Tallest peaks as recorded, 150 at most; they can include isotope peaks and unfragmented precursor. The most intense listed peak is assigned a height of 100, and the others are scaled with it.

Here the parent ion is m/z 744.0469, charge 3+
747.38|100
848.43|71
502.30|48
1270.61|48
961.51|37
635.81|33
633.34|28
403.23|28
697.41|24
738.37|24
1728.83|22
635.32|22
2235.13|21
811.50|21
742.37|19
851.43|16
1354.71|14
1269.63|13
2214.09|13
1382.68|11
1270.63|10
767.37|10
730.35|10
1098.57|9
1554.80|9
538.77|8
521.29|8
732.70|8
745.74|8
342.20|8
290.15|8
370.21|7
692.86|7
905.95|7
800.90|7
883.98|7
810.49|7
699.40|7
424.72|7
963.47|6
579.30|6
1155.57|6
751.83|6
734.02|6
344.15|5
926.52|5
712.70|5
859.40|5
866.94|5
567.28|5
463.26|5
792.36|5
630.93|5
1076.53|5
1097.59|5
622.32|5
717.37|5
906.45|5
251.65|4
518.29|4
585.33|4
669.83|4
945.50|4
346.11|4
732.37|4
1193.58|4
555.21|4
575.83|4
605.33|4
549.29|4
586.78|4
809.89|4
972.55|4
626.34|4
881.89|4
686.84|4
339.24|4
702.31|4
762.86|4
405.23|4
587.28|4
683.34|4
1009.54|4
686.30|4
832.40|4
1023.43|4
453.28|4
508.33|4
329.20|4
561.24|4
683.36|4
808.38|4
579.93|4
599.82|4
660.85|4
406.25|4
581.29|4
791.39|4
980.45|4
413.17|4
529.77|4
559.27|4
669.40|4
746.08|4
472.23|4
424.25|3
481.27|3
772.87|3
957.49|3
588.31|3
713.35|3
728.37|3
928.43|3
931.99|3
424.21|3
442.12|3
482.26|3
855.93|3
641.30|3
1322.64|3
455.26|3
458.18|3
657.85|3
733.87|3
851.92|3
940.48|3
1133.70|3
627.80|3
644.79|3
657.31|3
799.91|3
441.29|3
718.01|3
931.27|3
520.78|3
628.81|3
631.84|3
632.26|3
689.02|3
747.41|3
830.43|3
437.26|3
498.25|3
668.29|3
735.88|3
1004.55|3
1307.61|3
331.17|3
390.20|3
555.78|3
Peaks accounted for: 290.15 (y2) | 403.23 (y3) | 502.30 (y4) | 251.65 (y4²⁺) | 633.34 (y5) | 747.38 (y6) | 848.43 (y7) | 424.72 (y7²⁺) | 961.51 (y8) | 481.27 (y8²⁺) | 1076.53 (y9) | 538.77 (y9²⁺) | 567.28 (y10²⁺) | 767.37 (y14²⁺) | 339.24 (b3) | 453.28 (b4) | 697.41 (b6) | 810.49 (b7) | 463.26 (b8²⁺) | 520.78 (b9²⁺) | 549.29 (b10²⁺) | 1269.63 (b12) | 635.32 (b12²⁺) | 1382.68 (b13) | 742.37 (b14²⁺) | 1728.83 (b16) | 730.35 (y6-NH3) | 830.43 (y7-H2O) | 529.77 (y9-H2O²⁺) | 586.78 (y11-H2O²⁺) | 644.79 (y12-NH3²⁺) | 702.31 (y13-NH3²⁺) | 683.34 (b13-NH3²⁺) | 733.87 (b14-NH3²⁺) | 855.93 (b16-H2O²⁺) | 905.95 (b17-NH3²⁺) | 1354.71 (a13) | 738.37 (p-NH3³⁺) | 342.20 (internal-ILD) | 344.15 (internal-LDD) | 906.45 (b17-NH3²⁺ iso1) | 1270.63 (b12 iso1)
Possible identities:
1. KPLNMILDDGGDLTNMVIDR | very high
Formula: C94H160N26O32S2; Monoisotopic mass: 2229.1133 Da; Explained intensity: 51%; Bonds covered: 15 of 19; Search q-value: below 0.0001; Measured neutral mass: 2229.119 Da; Residues the ladder does not order: K1-L3, M5-I6, D19-R20

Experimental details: Origin (species): Flavobacterium johnsoniae. Experimental condition: medium: CYE medium. Proteolytic enzyme: trypsin. For these measurements the instrument was timsTOF Pro.